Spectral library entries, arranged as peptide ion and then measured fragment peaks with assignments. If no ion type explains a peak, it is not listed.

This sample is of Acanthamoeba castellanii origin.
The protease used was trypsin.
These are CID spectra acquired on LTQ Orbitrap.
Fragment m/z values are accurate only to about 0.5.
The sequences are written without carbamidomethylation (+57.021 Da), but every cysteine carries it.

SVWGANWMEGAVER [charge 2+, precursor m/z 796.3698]
403.3,15 <y3>
483.1,6 <b5-H2O>
531.3,31 <y5>
615.4,11 <b6>
642.4,7 <y6-H2O>
660.3,27 <y6>
661.4,8 <y6 M+1>
703.3,100 <y12 2+>
787.7,27 <precursor-H2O 2+>
915.5,14 <b8-NH3>
932.6,11 <b8>
977.7,29 <y8>
1061.4,9 <b9>
1091.6,39 <y9>
1092.6,9 <y9 M+1>
1189.6,11 <b11>
1219.7,20 <y11>
1220.6,12 <y11 M+1>
1288.7,8 <b12>
Reliability: 99%

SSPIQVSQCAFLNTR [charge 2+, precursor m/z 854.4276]
390.2,7 <y3>
503.3,15 <y4>
513.3,4 <b5>
594.3,6 <b6-H2O>
612.4,12 <b6>
650.4,17 <y5>
651.5,6 <y5 M+1>
662.6,4 <y11 2+>
721.5,12 <y6>
758.6,16 <y13-H2O 2+>
767.7,100 <y13 2+>
845.6,8 <precursor-H2O 2+>
881.5,20 <y7>
882.5,7 <y7 M+1>
1009.6,9 <y8>
1010.6,6 <y8 M+1>
1058.6,7 <b10>
1078.5,4 <y9-H2O>
1096.6,57 <y9>
1097.5,31 <y9 M+1>
1187.6,7 <b11-H2O>
1195.8,17 <y10>
1196.6,8 <y10 M+1>
1205.7,9 <b11>
1318.7,8 <b12>
1319.7,7 <b12 M+1>
1323.7,11 <y11>
1324.7,5 <y11 M+1>
Reliability: 99%

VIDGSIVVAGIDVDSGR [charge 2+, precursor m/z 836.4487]
434.3,6 <y4>
533.4,10 <y5>
585.5,10 <b6>
648.4,36 <y6>
666.5,12 <b7-H2O>
684.6,7 <b7>
761.5,14 <y7>
765.6,9 <b8-H2O>
783.7,23 <b8>
818.5,100 <y8>
819.5,36 <y8 M+1>
827.7,7 <precursor-H2O 2+>
854.5,21 <b9>
855.6,6 <b9 M+1>
889.5,41 <y9>
890.6,12 <y9 M+1>
911.6,8 <b10>
988.6,42 <y10>
989.6,9 <y10 M+1>
1024.7,22 <b11>
1087.7,27 <y11>
1088.6,7 <y11 M+1>
1139.8,9 <b12>
1200.9,8 <y12>
Reliability: 99%

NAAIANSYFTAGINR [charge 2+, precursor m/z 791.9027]
257.3,15 <b3>
289.3,14 <y2>
370.3,23 <b4>
459.4,61 <y4>
530.4,41 <y5>
555.4,12 <b6>
631.5,66 <y6>
642.4,14 <b7>
655.0,12 <y12-H2O 2+>
778.6,42 <y7>
779.6,12 <y7 M+1>
783.2,16 <precursor-H2O 2+>
935.5,21 <b9-NH3>
941.7,33 <y8>
942.6,13 <y8 M+1>
952.6,14 <b9>
1028.6,31 <y9>
1029.6,21 <y9 M+1>
1053.7,15 <b10>
1124.7,39 <b11>
1125.8,18 <b11 M+1>
1142.7,44 <y10>
1143.8,23 <y10 M+1>
1196.7,20 <y11-NH3>
1213.7,100 <y11>
1214.7,36 <y11 M+1>
1294.7,12 <b13>
1326.8,19 <y12>
Reliability: 99%

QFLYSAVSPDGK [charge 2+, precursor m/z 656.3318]
276.2,2 <b2>
389.4,2 <b3>
416.3,5 <y4>
503.3,11 <y5>
504.3,3 <y5 M+1>
535.3,3 <b4-NH3>
552.3,4 <b4>
602.4,5 <y6>
622.4,2 <b5-NH3>
639.3,3 <b5>
647.6,100 <precursor-H2O 2+>
673.4,5 <y7>
760.5,9 <y8>
761.4,5 <y8 M+1>
791.5,1 <b7-H2O>
792.6,5 <b7-NH3>
809.5,1 <b7>
879.5,3 <b8-NH3>
923.6,6 <y9>
924.6,2 <y9 M+1>
1036.7,6 <y10>
1037.7,3 <y10 M+1>
Reliability: 99%